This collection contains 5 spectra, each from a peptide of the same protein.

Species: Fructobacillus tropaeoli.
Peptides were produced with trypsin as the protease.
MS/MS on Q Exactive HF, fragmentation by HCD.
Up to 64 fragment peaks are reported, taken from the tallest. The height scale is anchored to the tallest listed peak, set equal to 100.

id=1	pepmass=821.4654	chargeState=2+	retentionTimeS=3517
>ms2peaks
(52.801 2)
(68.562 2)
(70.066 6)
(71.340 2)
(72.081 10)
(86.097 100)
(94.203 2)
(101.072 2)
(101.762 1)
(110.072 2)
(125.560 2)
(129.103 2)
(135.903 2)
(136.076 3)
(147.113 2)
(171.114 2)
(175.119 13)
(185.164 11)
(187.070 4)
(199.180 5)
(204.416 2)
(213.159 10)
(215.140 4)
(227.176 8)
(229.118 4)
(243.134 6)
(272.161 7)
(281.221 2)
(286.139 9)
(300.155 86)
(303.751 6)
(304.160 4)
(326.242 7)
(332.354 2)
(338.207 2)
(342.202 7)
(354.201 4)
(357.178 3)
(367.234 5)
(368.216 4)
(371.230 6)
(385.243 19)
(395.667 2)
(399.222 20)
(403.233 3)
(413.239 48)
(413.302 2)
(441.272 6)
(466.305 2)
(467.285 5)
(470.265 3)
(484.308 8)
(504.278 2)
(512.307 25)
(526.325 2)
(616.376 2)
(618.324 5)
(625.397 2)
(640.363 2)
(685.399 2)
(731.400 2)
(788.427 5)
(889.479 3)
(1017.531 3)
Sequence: ADLIVIGATGLNTVER (firm)
Peak assignments:
* 86.097 = imm. L/I
* 300.155 = b3
* 413.239 = b4
* 512.307 = b5
* 385.243 = a4
* 175.119 = y1
* 185.164 = internal IV-CO
* 213.159 = internal IV
* 72.081 = imm. V
* 227.176 = internal LI
* 272.161 = a3
* 326.242 = internal LIV
* 342.202 = internal DLI
* 441.272 = internal DLIV
* 199.180 = internal LI-CO
* 618.324 = y5
* 788.427 = y7
* 187.070 = b2
* 304.160 = y2
* 229.118 = internal DL
* 403.233 = y3
* 1017.531 = y10
* 889.479 = y8
* 731.400 = y6
* 504.278 = y4
* 625.397 = b6
* 171.114 = internal IG

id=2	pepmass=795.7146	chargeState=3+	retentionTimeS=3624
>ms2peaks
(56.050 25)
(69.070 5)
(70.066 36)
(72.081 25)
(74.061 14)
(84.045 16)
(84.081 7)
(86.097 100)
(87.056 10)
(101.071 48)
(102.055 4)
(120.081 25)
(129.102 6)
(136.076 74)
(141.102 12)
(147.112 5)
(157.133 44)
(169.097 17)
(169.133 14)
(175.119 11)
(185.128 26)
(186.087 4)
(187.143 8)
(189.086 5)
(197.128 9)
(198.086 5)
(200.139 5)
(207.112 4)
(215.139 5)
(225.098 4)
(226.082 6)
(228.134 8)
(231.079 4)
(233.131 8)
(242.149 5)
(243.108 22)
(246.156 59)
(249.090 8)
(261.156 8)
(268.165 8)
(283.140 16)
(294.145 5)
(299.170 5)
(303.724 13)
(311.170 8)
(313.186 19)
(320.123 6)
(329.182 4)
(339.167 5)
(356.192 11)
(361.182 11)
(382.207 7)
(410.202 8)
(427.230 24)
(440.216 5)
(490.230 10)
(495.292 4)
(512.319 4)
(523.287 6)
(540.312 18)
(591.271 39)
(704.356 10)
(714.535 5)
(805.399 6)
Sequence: AIQNITSFDNTM(+15.99)IDTITEDAR (firm)
Peak assignments:
* 86.097 = imm. L/I
* 246.156 = y2
* 101.071 = imm. Q
* 157.133 = a2
* 591.271 = y5
* 185.128 = b2
* 120.081 = imm. F
* 427.230 = b4
* 243.108 = internal QN
* 313.186 = b3
* 540.312 = b5
* 84.045 = imm. E-H2O
* 74.061 = imm. T
* 356.192 = internal IQN
* 361.182 = y3
* 175.119 = y1
* 87.056 = imm. N
* 704.356 = y6
* 197.128 = internal IT-H2O
* 228.134 = internal NI
* 187.143 = internal IT-CO
* 311.170 = internal NIT-H2O
* 249.090 = internal TM(+15.99)
* 410.202 = b4-NH3
* 805.399 = y7
* 523.287 = b5-NH3
* 242.149 = internal IQ
* 200.139 = internal NI-CO
* 215.139 = internal IT
* 189.086 = internal TS
* 102.055 = imm. E
* 512.319 = a5
* 329.182 = internal NIT
* 231.079 = internal TM(+15.99)-H2O

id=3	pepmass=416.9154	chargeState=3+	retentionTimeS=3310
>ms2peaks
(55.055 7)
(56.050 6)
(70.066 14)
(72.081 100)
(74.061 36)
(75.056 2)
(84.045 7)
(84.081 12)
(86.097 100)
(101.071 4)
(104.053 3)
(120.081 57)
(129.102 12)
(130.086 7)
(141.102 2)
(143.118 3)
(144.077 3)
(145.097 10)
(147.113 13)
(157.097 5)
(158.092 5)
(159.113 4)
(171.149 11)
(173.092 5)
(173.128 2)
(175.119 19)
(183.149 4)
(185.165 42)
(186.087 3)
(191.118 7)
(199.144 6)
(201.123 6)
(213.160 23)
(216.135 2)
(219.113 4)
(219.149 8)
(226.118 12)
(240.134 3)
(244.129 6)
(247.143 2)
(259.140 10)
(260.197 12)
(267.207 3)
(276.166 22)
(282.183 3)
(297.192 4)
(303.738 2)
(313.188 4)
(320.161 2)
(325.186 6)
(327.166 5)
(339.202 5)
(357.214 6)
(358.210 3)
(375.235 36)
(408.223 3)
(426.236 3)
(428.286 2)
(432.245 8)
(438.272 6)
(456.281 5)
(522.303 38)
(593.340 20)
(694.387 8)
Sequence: LVVGSVTAFVTR (firm)
Peak assignments:
* 86.097 = imm. L/I
* 72.081 = imm. V
* 120.081 = imm. F
* 185.165 = a2
* 522.303 = y4
* 375.235 = y3
* 74.061 = imm. T
* 213.160 = b2
* 276.166 = y2
* 593.340 = y5
* 175.119 = y1
* 129.102 = internal VG-CO
* 226.118 = internal VGS-H2O
* 171.149 = internal VV-CO
* 145.097 = internal TA-CO
* 259.140 = y2-NH3
* 219.149 = internal FV-CO
* 694.387 = y6
* 191.118 = internal AF-CO
* 244.129 = internal VGS
* 201.123 = internal VT
* 438.272 = b5-H2O
* 199.144 = internal VV
* 173.092 = internal TA
* 157.097 = internal VG
* 456.281 = b5
* 158.092 = y1-NH3
* 219.113 = internal AF
* 358.210 = y3-NH3
* 247.143 = internal FV
* 173.128 = internal VT-CO
* 428.286 = a5
* 320.161 = internal TAF

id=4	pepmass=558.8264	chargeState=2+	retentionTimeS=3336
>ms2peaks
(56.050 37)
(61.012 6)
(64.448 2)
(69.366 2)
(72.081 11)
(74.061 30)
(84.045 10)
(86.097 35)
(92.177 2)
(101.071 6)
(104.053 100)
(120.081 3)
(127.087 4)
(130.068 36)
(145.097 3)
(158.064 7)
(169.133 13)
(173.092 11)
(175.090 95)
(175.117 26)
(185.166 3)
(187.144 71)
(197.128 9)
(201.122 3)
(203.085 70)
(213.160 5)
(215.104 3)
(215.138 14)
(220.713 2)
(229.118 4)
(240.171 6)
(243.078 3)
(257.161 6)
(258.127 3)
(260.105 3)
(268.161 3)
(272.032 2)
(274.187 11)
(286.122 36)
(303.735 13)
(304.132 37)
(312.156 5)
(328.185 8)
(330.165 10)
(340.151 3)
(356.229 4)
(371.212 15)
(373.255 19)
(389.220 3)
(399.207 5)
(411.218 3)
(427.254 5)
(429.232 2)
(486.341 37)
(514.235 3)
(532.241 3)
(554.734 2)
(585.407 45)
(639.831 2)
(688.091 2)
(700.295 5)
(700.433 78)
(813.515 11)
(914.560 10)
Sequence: MATIDVLVVR (firm)
Peak assignments:
* 104.053 = imm. M
* 175.090 = a2
* 700.433 = y6
* 187.144 = internal TI-CO
* 203.085 = b2
* 585.407 = y5
* 304.132 = b3
* 486.341 = y4
* 286.122 = b3-H2O
* 86.097 = imm. L/I
* 74.061 = imm. T
* 175.117 = y1
* 373.255 = y3
* 215.138 = internal TI
* 173.092 = internal AT
* 274.187 = y2
* 72.081 = imm. V
* 813.515 = y7
* 330.165 = internal TID
* 914.560 = y8
* 197.128 = internal TI-H2O
* 328.185 = internal IDV
* 257.161 = y2-NH3
* 312.156 = internal TID-H2O
* 399.207 = b4-H2O
* 427.254 = internal DVLV
* 213.160 = internal VL
* 229.118 = internal ID
* 356.229 = y3-NH3
* 185.166 = internal VL-CO
* 514.235 = b5-H2O
* 145.097 = internal AT-CO
* 201.122 = internal ID-CO
* 215.104 = internal DV
* 532.241 = b5
* 429.232 = internal TIDV

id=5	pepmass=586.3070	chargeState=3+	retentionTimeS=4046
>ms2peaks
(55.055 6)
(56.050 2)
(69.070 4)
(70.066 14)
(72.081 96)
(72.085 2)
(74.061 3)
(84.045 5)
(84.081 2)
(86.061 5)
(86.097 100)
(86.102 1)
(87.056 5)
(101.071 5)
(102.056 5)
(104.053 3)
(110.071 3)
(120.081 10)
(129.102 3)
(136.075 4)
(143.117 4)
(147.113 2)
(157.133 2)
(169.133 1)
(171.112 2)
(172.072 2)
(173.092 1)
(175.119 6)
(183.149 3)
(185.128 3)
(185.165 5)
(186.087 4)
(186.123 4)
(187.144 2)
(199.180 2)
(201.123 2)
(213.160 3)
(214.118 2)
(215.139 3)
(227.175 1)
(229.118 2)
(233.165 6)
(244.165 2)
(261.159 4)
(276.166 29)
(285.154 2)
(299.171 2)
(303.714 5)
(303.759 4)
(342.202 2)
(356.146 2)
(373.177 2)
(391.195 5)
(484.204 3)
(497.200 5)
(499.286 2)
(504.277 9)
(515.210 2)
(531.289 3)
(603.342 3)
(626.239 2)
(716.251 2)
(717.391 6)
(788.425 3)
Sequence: EDGNVELVIANVIDTR (firm)
Peak assignments:
* 86.097 = imm. L/I
* 72.081 = imm. V
* 276.166 = y2
* 504.277 = y4
* 175.119 = y1
* 717.391 = y6
* 102.056 = a1
* 84.045 = imm. E-H2O
* 185.165 = internal LV-CO
* 87.056 = imm. N
* 497.200 = b5-H2O
* 391.195 = y3
* 186.123 = internal NV-CO
* 186.087 = internal AN
* 788.425 = y7
* 603.342 = y5
* 185.128 = internal IA
* 213.160 = internal LV
* 74.061 = imm. T
* 626.239 = b6-H2O
* 157.133 = internal IA-CO
* 229.118 = internal VE
* 299.171 = internal IAN
* 285.154 = internal ANV
* 214.118 = internal NV
* 201.123 = internal VE-CO
* 515.210 = b5
* 342.202 = internal VEL
* 172.072 = internal GN

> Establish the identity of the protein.
Universal stress protein UspA (FTRO_0040140, A0A3F3HEM5).

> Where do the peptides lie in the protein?
EDGNVELVIANVIDTR (31-46), AIQNITSFDNTMIDTITEDAR (47-67), ADLIVIGATGLNTVER (108-123), LVVGSVTAFVTR (124-135), MATIDVLVVR (136-145).

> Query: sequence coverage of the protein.
75/152 residues (49%).